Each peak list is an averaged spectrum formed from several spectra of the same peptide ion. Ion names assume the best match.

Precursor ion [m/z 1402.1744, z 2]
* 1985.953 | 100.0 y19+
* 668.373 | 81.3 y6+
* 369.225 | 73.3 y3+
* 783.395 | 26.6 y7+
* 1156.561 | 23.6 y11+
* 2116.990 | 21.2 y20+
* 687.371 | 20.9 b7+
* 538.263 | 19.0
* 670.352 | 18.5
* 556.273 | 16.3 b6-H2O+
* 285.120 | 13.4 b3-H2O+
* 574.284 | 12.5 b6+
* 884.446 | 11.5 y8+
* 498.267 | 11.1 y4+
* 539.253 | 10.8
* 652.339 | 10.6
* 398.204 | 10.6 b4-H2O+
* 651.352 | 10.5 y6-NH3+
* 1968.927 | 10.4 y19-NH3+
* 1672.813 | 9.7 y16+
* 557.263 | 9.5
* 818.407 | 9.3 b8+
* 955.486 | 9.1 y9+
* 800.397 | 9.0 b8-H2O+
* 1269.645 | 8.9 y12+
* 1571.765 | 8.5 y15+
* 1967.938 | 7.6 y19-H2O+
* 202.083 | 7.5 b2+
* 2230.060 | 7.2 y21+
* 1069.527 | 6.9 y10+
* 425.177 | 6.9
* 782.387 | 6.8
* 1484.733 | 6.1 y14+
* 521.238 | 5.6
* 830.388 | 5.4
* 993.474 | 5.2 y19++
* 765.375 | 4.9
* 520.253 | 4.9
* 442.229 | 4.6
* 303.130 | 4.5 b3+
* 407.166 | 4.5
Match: NSTLSALMPSETSSQISNATN[Deamidated]GIEPPR
Estimated probability: 99%
Elemental formula: C115H191N33O46S
Calculated mass: 2802.3342 Da
Matched intensity: 83%
Protein's organism: Escherichia coli
Residues the ladder does not order: N1-S2, L4-A6, P9-E11, S14-Q15, G22-I23, P25-R27

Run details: Sample: Escherichia coli. The peptide ions were fragmented by HCD.